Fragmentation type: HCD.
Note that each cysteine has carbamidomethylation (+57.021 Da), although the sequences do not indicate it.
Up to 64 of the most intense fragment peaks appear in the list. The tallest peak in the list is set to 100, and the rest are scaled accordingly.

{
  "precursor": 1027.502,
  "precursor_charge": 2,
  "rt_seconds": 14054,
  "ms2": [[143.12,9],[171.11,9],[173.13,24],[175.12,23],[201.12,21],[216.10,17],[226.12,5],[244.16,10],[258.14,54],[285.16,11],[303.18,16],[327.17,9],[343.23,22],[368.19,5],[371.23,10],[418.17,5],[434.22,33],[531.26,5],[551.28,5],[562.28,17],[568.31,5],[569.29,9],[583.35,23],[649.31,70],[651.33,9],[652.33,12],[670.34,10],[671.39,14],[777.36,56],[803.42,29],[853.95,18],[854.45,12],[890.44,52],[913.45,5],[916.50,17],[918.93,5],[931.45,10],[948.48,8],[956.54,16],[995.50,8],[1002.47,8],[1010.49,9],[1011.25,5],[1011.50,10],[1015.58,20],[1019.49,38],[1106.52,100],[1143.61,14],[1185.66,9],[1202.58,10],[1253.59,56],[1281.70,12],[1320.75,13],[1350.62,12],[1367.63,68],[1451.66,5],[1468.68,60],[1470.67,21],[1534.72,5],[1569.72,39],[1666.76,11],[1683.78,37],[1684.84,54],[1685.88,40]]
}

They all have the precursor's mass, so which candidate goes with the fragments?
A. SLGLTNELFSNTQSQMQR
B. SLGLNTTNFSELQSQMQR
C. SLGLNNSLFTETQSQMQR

B fits best. Count the b and y ions that match: 12 for A, 18 for B and 11 for C.

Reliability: 0.99
Explained peaks: 175.12 is y1 +R | 303.18 is y2 +Q | 434.22 is y3 +M | 562.28 is y4 +Q | 649.31 is y5 +S | 777.36 is y6 +Q | 890.44 is y7 +L | 1019.49 is y8 +E | 1106.52 is y9 +S | 1253.59 is y10 +F | 1367.63 is y11 +N | 1468.68 is y12 +T | 1569.72 is y13 +T | 1683.78 is y14 +N | 201.12 is b2 +SL | 258.14 is b3 +G | 371.23 is b4 +L | 948.48 is b9 | 1002.47 is y8-NH3 | 1350.62 is y11-NH3 | 1451.66 is y12-NH3 | 1666.76 is y14-NH3 | 918.93 is y16-NH3++ | 568.31 is b6-H2O | 569.29 is b6-NH3 | 670.34 is b7-NH3 | 931.45 is b9-NH3 | 173.13 is a2 | 343.23 is a4 | 143.12 is internal LG-CO | 171.11 is internal LG | 216.10 is internal NT | 285.16 is internal GLN